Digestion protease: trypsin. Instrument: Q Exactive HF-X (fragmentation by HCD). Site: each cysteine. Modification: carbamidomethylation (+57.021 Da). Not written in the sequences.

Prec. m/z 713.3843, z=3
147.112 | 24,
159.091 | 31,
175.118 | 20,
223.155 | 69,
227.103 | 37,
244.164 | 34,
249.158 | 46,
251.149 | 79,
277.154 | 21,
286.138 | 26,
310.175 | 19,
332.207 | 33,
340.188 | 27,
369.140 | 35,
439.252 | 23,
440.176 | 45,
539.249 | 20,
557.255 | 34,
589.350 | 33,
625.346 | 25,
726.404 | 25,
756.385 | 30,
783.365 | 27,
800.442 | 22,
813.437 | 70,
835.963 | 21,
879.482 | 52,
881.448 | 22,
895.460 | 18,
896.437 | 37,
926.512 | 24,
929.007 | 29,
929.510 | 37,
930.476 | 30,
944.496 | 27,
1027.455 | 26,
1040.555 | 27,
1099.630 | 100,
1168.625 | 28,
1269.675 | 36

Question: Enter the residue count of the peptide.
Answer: Number of residues: 19.

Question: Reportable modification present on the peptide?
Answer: No, none.

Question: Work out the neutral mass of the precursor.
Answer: 2137.131 Da. Working: subtract the proton mass 1.00728 from the m/z, then multiply by 3.

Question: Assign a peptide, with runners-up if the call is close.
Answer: HLVAGFMLTQNISHGLMLR - confident, 99%

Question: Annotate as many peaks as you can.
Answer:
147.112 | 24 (none),
159.091 | 31 (none),
175.118 | 20 (y1),
223.155 | 69 (a2),
227.103 | 37 (none),
244.164 | 34 (none),
249.158 | 46 (none),
251.149 | 79 (b2),
277.154 | 21 (none),
286.138 | 26 (none),
310.175 | 19 (none),
332.207 | 33 (b3-H2O),
340.188 | 27 (none),
369.140 | 35 (none),
439.252 | 23 (none),
440.176 | 45 (none),
539.249 | 20 (none),
557.255 | 34 (none),
589.350 | 33 (y5),
625.346 | 25 (b6),
726.404 | 25 (y6),
756.385 | 30 (b7),
783.365 | 27 (none),
800.442 | 22 (none),
813.437 | 70 (y7),
835.963 | 21 (none),
879.482 | 52 (none),
881.448 | 22 (none),
895.460 | 18 (none),
896.437 | 37 (none),
926.512 | 24 (y8),
929.007 | 29 (none),
929.510 | 37 (none),
930.476 | 30 (none),
944.496 | 27 (y17 2+),
1027.455 | 26 (none),
1040.555 | 27 (y9),
1099.630 | 100 (none),
1168.625 | 28 (y10),
1269.675 | 36 (y11)

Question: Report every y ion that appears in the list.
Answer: y1, y5, y6, y7, y8, y9, y10, y11 and y17.

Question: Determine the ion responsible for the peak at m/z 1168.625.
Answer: The ion at m/z 1168.625 is y10, corresponding to the last 10 residues (QNISHGLMLR), charge 1+.

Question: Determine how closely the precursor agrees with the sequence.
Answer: The calculated m/z comes out at 713.3836, for an error of +1.0 ppm.

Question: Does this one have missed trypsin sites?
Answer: None present.